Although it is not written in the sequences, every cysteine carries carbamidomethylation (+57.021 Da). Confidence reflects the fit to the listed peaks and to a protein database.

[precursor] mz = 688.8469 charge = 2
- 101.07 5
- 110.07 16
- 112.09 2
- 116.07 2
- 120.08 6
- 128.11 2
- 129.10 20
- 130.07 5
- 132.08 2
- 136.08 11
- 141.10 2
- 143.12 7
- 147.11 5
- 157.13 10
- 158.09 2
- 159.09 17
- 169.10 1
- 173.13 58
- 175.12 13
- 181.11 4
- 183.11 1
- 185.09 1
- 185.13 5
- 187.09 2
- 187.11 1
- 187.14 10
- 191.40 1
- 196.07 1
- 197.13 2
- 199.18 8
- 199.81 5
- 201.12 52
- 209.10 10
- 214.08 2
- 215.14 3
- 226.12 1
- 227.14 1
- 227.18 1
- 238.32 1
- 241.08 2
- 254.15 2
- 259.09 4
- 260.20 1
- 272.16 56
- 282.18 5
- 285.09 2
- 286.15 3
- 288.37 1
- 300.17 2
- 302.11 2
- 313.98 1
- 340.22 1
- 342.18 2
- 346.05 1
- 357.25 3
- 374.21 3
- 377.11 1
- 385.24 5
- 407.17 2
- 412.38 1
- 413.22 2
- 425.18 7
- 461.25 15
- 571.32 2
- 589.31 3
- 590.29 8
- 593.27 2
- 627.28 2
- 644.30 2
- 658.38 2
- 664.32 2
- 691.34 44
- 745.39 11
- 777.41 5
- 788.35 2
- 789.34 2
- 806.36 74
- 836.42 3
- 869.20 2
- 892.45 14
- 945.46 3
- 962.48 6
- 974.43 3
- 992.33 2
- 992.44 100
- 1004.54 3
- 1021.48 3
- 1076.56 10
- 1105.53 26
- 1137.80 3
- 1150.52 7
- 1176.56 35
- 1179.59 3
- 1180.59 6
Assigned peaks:
- y1 +R, 175.12
- y3 +AQ, 374.21
- y4 +S, 461.25
- y5 +E, 590.29
- y6 +T, 691.34
- y7 +D, 806.36
- y8 +W, 992.44
- y9 +L, 1105.53
- y10 +A, 1176.56
- b2 +SI, 201.12
- b3 +A, 272.16
- b4 +L, 385.24
- b5 +W, 571.32
- y1-NH3, 158.09
- y2-NH3, 286.15
- y7-H2O, 788.35
- y7-NH3, 789.34
- y8-H2O, 974.43
- b2-H2O, 183.11
- b3-H2O, 254.15
- a2, 173.13
- a4, 357.25
- int IA-CO, 157.13
- int IA, 185.13
- int LW, 300.17
- int WD, 302.11
- immonium Q, 101.07
- immonium R-NH3, 112.09
- immonium W, 159.09
Peptide call: SIALWDTESAQR
Match confidence: 99%
Chemical formula: C59H93N17O21
Monoisotopic mass: 1375.6732 Da
Share of listed intensity explained: 68%
Cleavages seen: 9 of 11
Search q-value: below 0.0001
From protein: U5 small nuclear ribonucleoprotein 40 kDa protein (G4VPH0)
Protein's organism: Schistosoma mansoni
Stretches of unproven order: S1-I2, A10-Q11

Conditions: The sample was prepared from Schistosoma mansoni. Experimental condition: material: esophageal fragment; time: adult, 45 days after mouse infection. For digestion, trypsin was used.